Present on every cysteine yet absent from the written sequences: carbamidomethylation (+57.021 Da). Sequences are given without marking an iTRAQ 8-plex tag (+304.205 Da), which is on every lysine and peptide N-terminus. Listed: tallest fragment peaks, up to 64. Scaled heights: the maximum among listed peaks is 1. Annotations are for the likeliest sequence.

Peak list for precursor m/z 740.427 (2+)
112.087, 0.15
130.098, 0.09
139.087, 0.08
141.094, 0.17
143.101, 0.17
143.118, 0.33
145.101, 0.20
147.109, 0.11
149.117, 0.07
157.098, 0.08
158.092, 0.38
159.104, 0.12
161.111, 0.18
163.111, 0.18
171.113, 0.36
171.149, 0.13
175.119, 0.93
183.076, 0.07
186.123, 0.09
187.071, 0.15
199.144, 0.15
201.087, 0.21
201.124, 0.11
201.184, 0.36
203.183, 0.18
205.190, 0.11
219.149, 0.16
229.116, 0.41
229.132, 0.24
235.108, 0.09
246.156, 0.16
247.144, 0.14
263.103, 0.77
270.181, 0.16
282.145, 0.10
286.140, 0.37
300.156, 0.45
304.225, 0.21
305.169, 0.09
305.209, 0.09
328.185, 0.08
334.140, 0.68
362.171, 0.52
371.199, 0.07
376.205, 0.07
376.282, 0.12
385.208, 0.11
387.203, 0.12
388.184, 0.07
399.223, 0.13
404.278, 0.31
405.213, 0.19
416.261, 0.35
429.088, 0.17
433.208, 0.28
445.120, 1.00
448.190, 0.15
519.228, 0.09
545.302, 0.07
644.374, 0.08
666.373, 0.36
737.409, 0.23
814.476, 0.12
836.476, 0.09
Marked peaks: {"175.119": "y1 +R", "246.156": "y2 +A", "416.261": "y4 +AV", "545.302": "y5 +E", "644.374": "y6 +V", "814.476": "y8 +AV", "404.278": "b1 +V", "666.373": "b3 +FD", "737.409": "b4 +A", "836.476": "b5 +V", "158.092": "y1-NH3", "229.132": "y2-NH3", "376.282": "a1", "270.181": "AVV internal", "282.145": "VEA-H2O internal", "286.140": "DAV internal", "300.156": "VEA internal", "328.185": "VVE internal", "334.140": "FDA internal", "385.208": "DAVV internal", "399.223": "AVVE internal", "433.208": "FDAV internal", "112.087": "immonium R-NH3", "305.209": "intact tag"}
Top hit: VFDAVVEAVAR
Match probability: 99%
Chemical formula: C60[13C]7H110N17[15N]O19
Backbone bonds with an ion: 8 of 10
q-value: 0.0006
Measured neutral mass: 1478.839 Da
Stretches of unproven order: F2-D3, A8-V9

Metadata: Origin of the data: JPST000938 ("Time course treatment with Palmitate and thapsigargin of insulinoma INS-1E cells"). Sample: Rattus rattus. Sample conditions: material: INS-1E insulinoma cells; strain: INS-1E. The protein sample was treated with trypsin for digestion. The peptide ions were fragmented by HCD; the mass spectrometer was LTQ Orbitrap Velos.